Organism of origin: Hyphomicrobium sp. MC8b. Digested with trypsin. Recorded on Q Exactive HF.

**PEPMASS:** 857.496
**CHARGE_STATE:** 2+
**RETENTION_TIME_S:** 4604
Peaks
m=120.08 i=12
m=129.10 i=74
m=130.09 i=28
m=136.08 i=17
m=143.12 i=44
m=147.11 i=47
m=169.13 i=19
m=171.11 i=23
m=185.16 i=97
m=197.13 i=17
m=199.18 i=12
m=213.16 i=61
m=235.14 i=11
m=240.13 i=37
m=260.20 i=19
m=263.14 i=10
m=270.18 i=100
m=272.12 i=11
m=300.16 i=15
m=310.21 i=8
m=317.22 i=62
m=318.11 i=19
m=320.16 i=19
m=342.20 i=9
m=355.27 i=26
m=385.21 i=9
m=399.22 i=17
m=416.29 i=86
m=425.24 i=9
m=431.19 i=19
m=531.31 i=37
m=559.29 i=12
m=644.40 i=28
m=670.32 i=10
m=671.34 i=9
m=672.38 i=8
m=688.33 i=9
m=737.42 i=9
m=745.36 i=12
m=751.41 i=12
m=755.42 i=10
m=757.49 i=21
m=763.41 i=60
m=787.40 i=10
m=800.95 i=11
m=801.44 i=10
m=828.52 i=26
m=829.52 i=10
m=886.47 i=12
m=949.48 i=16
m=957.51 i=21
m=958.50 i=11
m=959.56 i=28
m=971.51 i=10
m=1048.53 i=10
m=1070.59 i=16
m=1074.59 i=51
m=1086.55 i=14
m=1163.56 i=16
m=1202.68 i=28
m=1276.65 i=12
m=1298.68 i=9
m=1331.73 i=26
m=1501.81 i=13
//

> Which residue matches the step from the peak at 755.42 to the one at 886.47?
The distance between the peaks is 131.05, which fits the residue mass of methionine (M), 131.04.

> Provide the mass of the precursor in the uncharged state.
By the relation M = (m/z − 1.00728) × 2, M is 1712.977 Da.

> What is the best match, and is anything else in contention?
1. IVGIEKDMAIIDVGLK - 0.99

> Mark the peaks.
270.18: b3, 185.16: a2, 416.29: y4, 129.10: y1-H2O, 317.22: y3, 213.16: b2, 1074.59: y10, 147.11: y1, 143.12: int GI-CO, 531.31: y5, 1202.68: y11, 130.09: y1-NH3, 644.40: y6, 959.56: y9, 1331.73: y12, 828.52: y8, 171.11: int GI, 957.51: b9, 757.49: y7, 431.19: int DMAI, 260.20: y2, 318.11: int DMA, 399.22: int VGIE, 1070.59: b10, 300.16: int GIE, 1501.81: y14, 751.41: y14²⁺, 886.47: b8, 272.12: int DVG, 800.95: y15²⁺, 755.42: b7, 1298.68: b12, 342.20: int IID, 737.42: b7-H2O, 385.21: int IDVG

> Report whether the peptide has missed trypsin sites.
Missed cleavage count: 1; located after K6.

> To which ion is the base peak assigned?
m/z 270.18, ion b3, the first 3 residues (IVG), charge 1+.

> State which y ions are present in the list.
y1, y2, y3, y4, y5, y6, y7, y8, y9, y10, y11, y12, y14 and y15.

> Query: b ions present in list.
b2, b3, b7, b8, b9, b10 and b12.